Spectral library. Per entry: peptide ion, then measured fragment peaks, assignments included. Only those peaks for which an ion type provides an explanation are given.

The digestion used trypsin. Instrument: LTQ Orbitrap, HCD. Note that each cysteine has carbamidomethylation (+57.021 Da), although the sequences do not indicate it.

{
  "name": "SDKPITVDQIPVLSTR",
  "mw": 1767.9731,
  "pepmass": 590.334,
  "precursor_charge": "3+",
  "msms": [[175.071, 31, "a_2+"], [175.119, 101, "y_1+"], [336.707, 196, "y_6++"], [363.200, 60, "y_3+"], [393.250, 32, "y_7++"], [428.726, 53, "b_8++"], [476.283, 176, "y_4+"], [541.298, 33, "b_5+"], [575.351, 90, "y_5+"], [624.336, 32, "b_6-H2O+"], [642.351, 60, "b_6+"], [655.380, 85, "y_6-NH3+"], [662.388, 87, "y_12-H2O++"], [672.406, 999, "y_6+"], [741.415, 107, "b_7+"], [856.439, 55, "b_8+"], [984.492, 156, "b_9+"]]
}
P(correct): 0.99

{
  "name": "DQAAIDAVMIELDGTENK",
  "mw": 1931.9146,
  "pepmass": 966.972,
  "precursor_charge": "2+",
  "msms": [[244.093, 808, "b_2+"], [315.130, 999, "b_3+"], [386.168, 530, "b_4+"], [548.266, 381, "y_5+"], [905.423, 233, "y_8+"], [1018.500, 230, "y_9+"], [1149.544, 419, "y_10+"], [1248.602, 329, "y_11+"], [1434.663, 222, "y_13+"], [1547.772, 285, "y_14+"]]
}
P(correct): 0.99

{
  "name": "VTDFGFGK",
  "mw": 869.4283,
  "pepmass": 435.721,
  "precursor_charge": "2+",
  "msms": [[120.081, 999, "Imm-F"], [129.102, 323, "y_1-H2O+"], [130.086, 74, "y_1-NH3+"], [147.113, 185, "y_1+"], [173.128, 269, "a_2+"], [201.123, 74, "b_2+"], [204.136, 54, "y_2+"], [408.223, 45, "y_4+"], [555.289, 43, "y_5+"], [771.366, 103, "y_7+"]]
}
P(correct): 0.99

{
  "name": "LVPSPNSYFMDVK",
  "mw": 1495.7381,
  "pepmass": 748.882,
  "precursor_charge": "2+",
  "msms": [[120.081, 258, "Imm-F"], [129.102, 263, "y_1-H2O+"], [130.086, 114, "y_1-NH3+"], [136.076, 224, "Imm-Y"], [147.113, 385, "y_1+"], [157.097, 630, "int(PS-CO)"], [167.081, 98, "int(PS-H2O)"], [184.108, 53, "int(PN-CO)"], [185.092, 670, "int(PS)"], [185.165, 832, "a_2+"], [212.103, 228, "int(PN)"], [213.160, 281, "b_2+"], [246.181, 503, "y_2+"], [299.136, 117, "int(SPN)"], [361.208, 85, "y_3+"], [394.144, 48, "int(FMD)"], [474.235, 245, "y_4-H2O+"], [492.251, 118, "y_4+"], [502.228, 238, "y_8++"], [541.754, 70, "y_9-H2O++"], [542.246, 172, "y_9-NH3++"], [550.758, 999, "y_9++"], [594.273, 151, "y_10++"], [639.318, 240, "y_5+"], [642.801, 278, "y_11++"], [889.411, 359, "y_7+"], [986.436, 58, "y_8-NH3+"], [1003.456, 343, "y_8+"], [1083.492, 77, "y_9-NH3+"], [1100.510, 984, "y_9+"], [1187.540, 328, "y_10+"], [1284.595, 530, "y_11+"]]
}
P(correct): 0.99

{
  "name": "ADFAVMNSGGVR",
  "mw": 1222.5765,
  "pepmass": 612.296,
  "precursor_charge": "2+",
  "msms": [[120.081, 999, "Imm-F"], [159.077, 49, "a_2+"], [175.119, 186, "y_1+"], [187.072, 114, "b_2+"], [318.182, 53, "int(FAV)"], [334.139, 436, "b_3+"], [388.236, 58, "y_4+"], [405.174, 197, "b_4+"], [475.257, 99, "y_5+"], [572.279, 67, "y_6-NH3+"], [589.304, 229, "y_6+"], [702.341, 66, "y_7-H2O+"], [720.345, 748, "y_7+"], [819.416, 457, "y_8+"], [890.457, 333, "y_9+"], [1037.518, 86, "y_10+"]]
}
P(correct): 0.99